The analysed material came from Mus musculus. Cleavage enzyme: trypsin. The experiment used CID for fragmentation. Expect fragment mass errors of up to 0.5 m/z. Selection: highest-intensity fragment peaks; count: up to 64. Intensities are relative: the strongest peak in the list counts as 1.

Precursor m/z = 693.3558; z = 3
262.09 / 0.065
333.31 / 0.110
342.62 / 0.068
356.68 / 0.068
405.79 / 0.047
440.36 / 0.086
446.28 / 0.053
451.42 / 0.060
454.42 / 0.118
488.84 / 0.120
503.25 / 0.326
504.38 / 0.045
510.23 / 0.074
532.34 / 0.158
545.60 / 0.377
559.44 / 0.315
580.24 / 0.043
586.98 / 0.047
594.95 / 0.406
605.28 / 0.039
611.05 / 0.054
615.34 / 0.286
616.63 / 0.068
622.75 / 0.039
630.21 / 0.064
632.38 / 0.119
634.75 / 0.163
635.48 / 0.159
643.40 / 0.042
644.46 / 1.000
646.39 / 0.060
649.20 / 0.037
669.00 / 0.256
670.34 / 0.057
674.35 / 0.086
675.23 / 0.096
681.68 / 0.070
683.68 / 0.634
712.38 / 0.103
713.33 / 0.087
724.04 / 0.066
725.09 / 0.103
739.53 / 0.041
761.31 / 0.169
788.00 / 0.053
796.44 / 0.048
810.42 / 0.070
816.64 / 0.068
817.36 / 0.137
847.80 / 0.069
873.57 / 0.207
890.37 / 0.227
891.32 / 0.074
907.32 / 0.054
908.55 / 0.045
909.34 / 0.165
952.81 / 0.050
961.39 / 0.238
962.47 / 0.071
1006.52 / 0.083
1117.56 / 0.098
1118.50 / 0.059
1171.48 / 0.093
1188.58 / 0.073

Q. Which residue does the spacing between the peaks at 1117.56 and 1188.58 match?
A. Taking the difference yields 71.02, in agreement with alanine (A), residue mass 71.04.

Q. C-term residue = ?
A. Arginine, written R.

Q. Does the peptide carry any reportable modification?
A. Yep: a TMTpro tag on the N-terminus and phosphorylation on T3.

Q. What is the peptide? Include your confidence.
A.
1. (+304.21)-LNT(+79.97)PPPLAEEEGLASR (secure)

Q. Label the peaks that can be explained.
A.
- 262.09: y2
- 333.31: y3
- 446.28: y4
- 503.25: y5
- 532.34: b2
- 545.60: b8-98^2+
- 559.44: b7^2+
- 594.95: b8^2+
- 615.34: b3-98
- 632.38: y6
- 634.75: y12^2+
- 674.35: y13-18^2+
- 683.68: y13^2+
- 712.38: b4-98
- 724.04: b10^2+
- 725.09: y14-98^2+
- 739.53: b11-98^2+
- 761.31: y7
- 810.42: b4
- 817.36: b12^2+
- 873.57: b13^2+
- 890.37: y8
- 891.32: y8 isotope
- 907.32: b5
- 909.34: b14^2+
- 961.39: y9
- 962.47: y9 isotope
- 1117.56: b7
- 1118.50: b7 isotope
- 1171.48: y11
- 1188.58: b8

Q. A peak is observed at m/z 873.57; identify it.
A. The peak at m/z 873.57 belongs to b13^2+, i.e. the first 13 residues (LNTPPPLAEEEGL), charge 2+.

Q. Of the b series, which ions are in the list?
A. b2, b4, b5, b7, b8, b10, b12, b13 and b14.

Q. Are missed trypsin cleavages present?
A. The peptide contains none.